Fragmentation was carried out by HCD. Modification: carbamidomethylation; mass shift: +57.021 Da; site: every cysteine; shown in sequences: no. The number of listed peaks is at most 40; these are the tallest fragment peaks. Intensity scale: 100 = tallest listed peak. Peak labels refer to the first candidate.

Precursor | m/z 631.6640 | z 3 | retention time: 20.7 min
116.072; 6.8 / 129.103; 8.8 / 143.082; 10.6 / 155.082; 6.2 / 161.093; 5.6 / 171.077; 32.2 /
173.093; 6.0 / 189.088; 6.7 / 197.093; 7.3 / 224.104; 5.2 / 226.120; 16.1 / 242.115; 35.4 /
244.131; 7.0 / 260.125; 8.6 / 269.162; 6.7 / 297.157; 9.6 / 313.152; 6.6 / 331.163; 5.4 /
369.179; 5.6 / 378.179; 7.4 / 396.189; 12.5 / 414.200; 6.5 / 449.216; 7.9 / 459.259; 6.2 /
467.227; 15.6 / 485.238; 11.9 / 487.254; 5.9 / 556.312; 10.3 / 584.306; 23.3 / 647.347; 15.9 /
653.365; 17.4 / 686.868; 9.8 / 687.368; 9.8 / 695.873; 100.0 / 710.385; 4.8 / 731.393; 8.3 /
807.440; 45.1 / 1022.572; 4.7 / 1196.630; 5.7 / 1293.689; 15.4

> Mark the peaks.
129.103 (y1-H2O) | 143.082 (int(AA)) | 155.082 (int(PG)) | 161.093 (a2) | 171.077 (b2-H2O) | 173.093 (y3-NH3 2+) | 189.088 (b2) | 226.120 (int(PQ)) | 242.115 (b3-H2O) | 244.131 (int(TAA)) | 260.125 (b3) | 313.152 (b4-H2O) | 331.163 (b4) | 369.179 (int(PPSS)) | 414.200 (b5-H2O) | 459.259 (y4) | 485.238 (b6-H2O) | 487.254 (int(PSSSK)) | 556.312 (y5) | 584.306 (int(PPSSSK)) | 647.347 (y13 2+) | 653.365 (y6) | 686.868 (y14-H2O 2+) | 687.368 (y14-H2O 2+ 13C) | 695.873 (y14 2+) | 710.385 (y7) | 731.393 (y15 2+) | 807.440 (y8) | 1022.572 (y10) | 1196.630 (y12) | 1293.689 (y13)

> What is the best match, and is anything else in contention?
STAATAPPSSSKPGPPPQSK
P(correct): 99%

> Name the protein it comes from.
Serine/threonine-protein kinase PAK 6 (PAK6, Q9NQU5), residues 267 to 286.

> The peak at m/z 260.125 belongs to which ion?
You are looking at b3 at m/z 260.125, which corresponds to the first 3 residues (STA), charge 1+.